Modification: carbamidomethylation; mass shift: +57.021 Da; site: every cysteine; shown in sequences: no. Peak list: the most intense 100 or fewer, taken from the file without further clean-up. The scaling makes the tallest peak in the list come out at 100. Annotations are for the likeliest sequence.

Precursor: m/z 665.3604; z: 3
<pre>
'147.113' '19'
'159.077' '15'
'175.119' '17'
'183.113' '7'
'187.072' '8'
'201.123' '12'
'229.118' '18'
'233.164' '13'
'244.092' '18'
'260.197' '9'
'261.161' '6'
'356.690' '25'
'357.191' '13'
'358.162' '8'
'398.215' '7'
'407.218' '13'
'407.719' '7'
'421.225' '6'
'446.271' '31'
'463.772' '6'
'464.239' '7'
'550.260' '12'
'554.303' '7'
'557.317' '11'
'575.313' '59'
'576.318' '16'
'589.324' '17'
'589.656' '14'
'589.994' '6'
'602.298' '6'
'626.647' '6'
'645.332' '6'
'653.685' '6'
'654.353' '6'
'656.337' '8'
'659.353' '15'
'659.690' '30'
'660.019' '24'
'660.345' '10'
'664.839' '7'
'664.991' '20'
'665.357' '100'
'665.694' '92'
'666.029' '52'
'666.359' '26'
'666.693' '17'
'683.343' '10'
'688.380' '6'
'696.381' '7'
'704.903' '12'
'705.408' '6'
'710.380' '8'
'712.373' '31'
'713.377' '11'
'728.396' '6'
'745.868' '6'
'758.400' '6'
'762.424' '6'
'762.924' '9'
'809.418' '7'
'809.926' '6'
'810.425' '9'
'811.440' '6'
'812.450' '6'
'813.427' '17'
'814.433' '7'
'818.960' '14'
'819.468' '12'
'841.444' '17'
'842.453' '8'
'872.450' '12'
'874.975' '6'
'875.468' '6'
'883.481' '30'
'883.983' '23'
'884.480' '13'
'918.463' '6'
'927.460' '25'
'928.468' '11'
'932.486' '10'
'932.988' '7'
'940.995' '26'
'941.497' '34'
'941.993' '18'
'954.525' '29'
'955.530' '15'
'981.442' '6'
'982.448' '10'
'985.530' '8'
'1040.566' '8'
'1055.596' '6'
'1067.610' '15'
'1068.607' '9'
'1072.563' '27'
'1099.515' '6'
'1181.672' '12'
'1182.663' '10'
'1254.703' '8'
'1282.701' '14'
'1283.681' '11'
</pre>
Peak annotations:
m/z 159.077: int(SA)
m/z 175.119: y1
m/z 201.123: a2
m/z 229.118: b2
m/z 356.690: y6++
m/z 357.191: y6++ M+1
m/z 358.162: b3
m/z 398.215: y7-H2O++
m/z 407.218: y7++
m/z 407.719: y7++ M+1
m/z 421.225: b7++
m/z 446.271: y4
m/z 464.239: y8++
m/z 575.313: y5
m/z 576.318: y5 M+1
m/z 589.324: y15+++
m/z 589.656: y15+++ M+1
m/z 589.994: y15+++ M+2
m/z 659.353: precursor-H2O+++
m/z 659.690: precursor-NH3+++
m/z 660.019: precursor-NH3+++ M+1
m/z 665.357: precursor+++
m/z 665.694: precursor+++ M+1
m/z 666.029: precursor+++ M+2
m/z 666.359: precursor+++ M+3
m/z 696.381: y12-NH3++
m/z 704.903: y12++
m/z 705.408: y12++ M+1
m/z 710.380: b12++
m/z 712.373: y6
m/z 713.377: y6 M+1
m/z 762.424: y13++
m/z 762.924: y13++ M+1
m/z 809.418: b14-H2O++
m/z 809.926: b14-H2O++ M+1
m/z 810.425: b14-H2O++ M+2
m/z 813.427: y7
m/z 814.433: y7 M+1
m/z 818.960: y14++
m/z 819.468: y14++ M+1
m/z 841.444: b7
m/z 842.453: b7 M+1
m/z 874.975: y15-NH3++
m/z 883.481: y15++
m/z 883.983: y15++ M+1
m/z 884.480: y15++ M+2
m/z 927.460: y8
m/z 928.468: y8 M+1
m/z 932.486: y16-NH3++
m/z 932.988: y16-NH3++ M+1
m/z 940.995: y16++
m/z 941.497: y16++ M+1
m/z 941.993: y16++ M+2
m/z 954.525: b8
m/z 955.530: b8 M+1
m/z 1040.566: y9
m/z 1067.610: b9
m/z 1068.607: b9 M+1
m/z 1181.672: b10
m/z 1254.703: a11
m/z 1282.701: b11
Candidate peptides:
1) LDEIDRVLINTHESAIR (prob. 0.99)
Formula: C85H144N26O29 | Theoretical neutral mass: 1993.0593 Da | Precursor mass error: +0.1 ppm | Bonds covered: 13 of 16 | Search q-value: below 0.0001 | Protein: 2-methylcitrate dehydratase (prpD, A0ABM5LYS3) | Protein positions: 309-325 | Protein's organism: Bacillus atrophaeus | Precursor neutral mass: 1993.059 Da | Residues whose order the peaks leave open: R6-V7, S14-I16
Looks chimeric with: DAGMKVTYDEAKEYMLK, charge 3, m/z 664.65; its peaks: y1 147.113, b2 187.072, b3 244.092, y2 260.197, y4 554.303, b6 602.298, y5 683.343, y6 811.440

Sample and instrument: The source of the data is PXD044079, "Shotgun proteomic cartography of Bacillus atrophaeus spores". Organism: Bacillus atrophaeus ATCC 9372. enzyme=trypsin. Instrument = Q Exactive HF.